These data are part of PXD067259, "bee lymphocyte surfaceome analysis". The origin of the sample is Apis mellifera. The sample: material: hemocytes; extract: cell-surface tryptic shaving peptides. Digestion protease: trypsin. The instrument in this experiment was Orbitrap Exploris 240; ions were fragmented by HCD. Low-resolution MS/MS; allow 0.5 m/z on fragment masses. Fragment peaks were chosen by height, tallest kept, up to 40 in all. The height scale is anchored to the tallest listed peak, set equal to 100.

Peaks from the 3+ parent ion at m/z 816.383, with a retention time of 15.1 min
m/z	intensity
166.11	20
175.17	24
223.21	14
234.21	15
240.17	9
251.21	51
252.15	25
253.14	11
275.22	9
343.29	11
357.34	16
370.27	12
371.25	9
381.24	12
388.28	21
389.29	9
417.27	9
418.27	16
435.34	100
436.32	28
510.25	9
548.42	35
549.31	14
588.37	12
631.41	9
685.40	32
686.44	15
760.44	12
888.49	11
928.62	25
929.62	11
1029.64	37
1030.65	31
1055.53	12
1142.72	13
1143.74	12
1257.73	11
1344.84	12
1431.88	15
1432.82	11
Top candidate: IHHNEEQQSSDITNEHLPYR
How sure: 99%
Lower-ranked matches: none
Elemental formula: C103H155N33O37
Calculated mass: 2446.1262 Da
Explained intensity: 77%
Observed mass: 2446.127 Da
Ion assignments: y_3 (435.34), b_2 (251.21), y_8 (1029.64), y_4 (548.42), y_5 (685.40), y_3 13C (436.32), y_7 (928.62), y_1 (175.17), b_3 (388.28), y_3-NH3 (418.27), y_12 (1431.88), y_5 13C (686.44), a_2 (223.21), y_4 13C (549.31), y_9 (1142.72), b_15 3+ (588.37), y_11 (1344.84), y_9 13C (1143.74), b_18 2+ (1055.53), b_3-H2O (370.27), b_6 (760.44), y_5 2+ (343.29), y_7 13C (929.62), b_7 (888.49), y_10 (1257.73), y_12 13C (1432.82), y_3-H2O (417.27), b_5 (631.41)